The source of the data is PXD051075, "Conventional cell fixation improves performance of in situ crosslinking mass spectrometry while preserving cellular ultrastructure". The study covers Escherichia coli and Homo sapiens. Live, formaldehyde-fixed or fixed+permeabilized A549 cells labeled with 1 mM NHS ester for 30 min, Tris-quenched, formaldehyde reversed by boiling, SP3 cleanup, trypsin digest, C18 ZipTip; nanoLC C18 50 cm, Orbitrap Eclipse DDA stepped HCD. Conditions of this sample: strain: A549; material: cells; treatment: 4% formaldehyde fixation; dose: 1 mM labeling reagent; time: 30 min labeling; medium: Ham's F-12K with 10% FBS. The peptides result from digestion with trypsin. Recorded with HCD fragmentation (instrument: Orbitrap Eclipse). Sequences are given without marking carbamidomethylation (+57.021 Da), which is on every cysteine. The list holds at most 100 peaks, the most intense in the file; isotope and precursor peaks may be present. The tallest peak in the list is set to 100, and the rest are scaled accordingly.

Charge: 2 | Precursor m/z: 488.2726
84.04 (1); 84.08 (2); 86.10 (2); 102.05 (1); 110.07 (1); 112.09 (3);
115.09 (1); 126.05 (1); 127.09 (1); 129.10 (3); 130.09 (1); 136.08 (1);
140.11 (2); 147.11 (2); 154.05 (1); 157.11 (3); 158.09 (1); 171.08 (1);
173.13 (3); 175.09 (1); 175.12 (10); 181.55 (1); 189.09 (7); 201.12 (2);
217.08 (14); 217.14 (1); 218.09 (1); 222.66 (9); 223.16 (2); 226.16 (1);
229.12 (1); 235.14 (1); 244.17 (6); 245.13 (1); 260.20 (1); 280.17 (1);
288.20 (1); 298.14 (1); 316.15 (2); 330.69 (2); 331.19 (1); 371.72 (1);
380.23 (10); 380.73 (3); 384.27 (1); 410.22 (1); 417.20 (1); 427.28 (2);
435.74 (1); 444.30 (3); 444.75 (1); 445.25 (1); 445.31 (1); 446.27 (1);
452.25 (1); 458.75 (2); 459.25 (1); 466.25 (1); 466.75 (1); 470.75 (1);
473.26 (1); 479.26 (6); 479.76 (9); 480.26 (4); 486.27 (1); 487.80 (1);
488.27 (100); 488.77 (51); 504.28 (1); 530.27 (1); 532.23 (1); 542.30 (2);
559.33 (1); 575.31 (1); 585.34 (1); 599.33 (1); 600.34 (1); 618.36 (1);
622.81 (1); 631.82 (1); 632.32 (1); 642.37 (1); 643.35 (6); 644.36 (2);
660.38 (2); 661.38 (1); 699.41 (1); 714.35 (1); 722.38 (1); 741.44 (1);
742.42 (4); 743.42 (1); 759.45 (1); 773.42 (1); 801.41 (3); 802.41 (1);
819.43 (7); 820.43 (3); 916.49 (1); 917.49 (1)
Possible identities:
1) RPFEK[Propionyl]SR, probability 0.90
Formula: C43H70N14O12; Mass error: +0.9 ppm; Explained intensity: 15%; Cleavages seen: 5 of 6; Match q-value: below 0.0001; Protein: Small ribosomal subunit protein uS4 (RPS9, P46781); Protein positions: 18-24; Protein's organism: Homo sapiens; Observed mass: 974.531 Da; Order taken from the database: K5-S6
What each peak is:
* 84.04 = imm E-H2O
* 102.05 = imm E
* 112.09 = imm R-NH3
* 157.11 = y1-H2O
* 158.09 = y1-NH3
* 175.12 = y1
* 245.13 = y2-NH3
* 410.22 = y6^2
* 446.27 = y3
* 479.26 = p-H2O^2
* 479.76 = p-NH3^2
* 480.26 = p-NH3^2 isotope
* 530.27 = b4
* 575.31 = y4
* 722.38 = y5
* 819.43 = y6
* 820.43 = y6 isotope